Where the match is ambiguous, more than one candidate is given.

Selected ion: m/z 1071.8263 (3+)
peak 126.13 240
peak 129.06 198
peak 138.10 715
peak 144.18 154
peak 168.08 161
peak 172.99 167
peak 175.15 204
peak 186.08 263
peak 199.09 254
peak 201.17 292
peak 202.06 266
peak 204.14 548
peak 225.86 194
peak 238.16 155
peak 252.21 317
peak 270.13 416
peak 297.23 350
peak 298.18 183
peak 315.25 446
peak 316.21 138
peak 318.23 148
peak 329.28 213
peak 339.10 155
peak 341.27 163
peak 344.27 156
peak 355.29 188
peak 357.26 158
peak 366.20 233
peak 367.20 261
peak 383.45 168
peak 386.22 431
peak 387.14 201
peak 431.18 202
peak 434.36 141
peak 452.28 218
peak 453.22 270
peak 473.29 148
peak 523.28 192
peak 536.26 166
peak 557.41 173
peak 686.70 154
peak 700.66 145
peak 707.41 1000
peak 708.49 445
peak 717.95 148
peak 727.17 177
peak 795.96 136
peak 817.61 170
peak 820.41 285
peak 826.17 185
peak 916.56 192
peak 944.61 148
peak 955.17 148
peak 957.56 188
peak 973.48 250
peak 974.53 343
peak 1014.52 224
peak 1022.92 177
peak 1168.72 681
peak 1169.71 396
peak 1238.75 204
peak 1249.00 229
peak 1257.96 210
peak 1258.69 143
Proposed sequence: NSLSSLPTYSTGGAEPTTNS[Phospho]PGGHLPSHGPGR [70%] / NSLSSLPTYSTGGAEPTT[Phospho]NSPGGHLPSHGPGR [10%] / NSLSSLPTYSTGGAEPT[Phospho]TNSPGGHLPSHGPGR [10%] / anything else [10%]
Protein: Leucine zipper putative tumor suppressor 2 (Lzts2, Q91YU6) | Position in protein: 223-254 | Protein's organism: Mus musculus | Neutral mass: 3212.457 Da
Peaks accounted for, assuming the first:
y1: 175.15
y3: 329.28
y4: 386.22
y5: 523.28
y7: 707.41
y8: 820.41
y9: 957.56
y10: 1014.52
y11 2+: 536.26
y12: 1168.72
b3: 315.25
b3-H2O: 297.23
b20-H3PO4 2+: 974.53
y17-H3PO4 2+ or y16 2+: 826.17
y25 2+ or y26-H3PO4 2+: 1257.96
y7 isotope: 708.49
y12 isotope: 1169.71

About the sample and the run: Species of origin: Mus musculus. Analysis was carried out on Orbitrap Fusion Lumos. Fragments were measured at unit resolution, so match them within 0.5 m/z.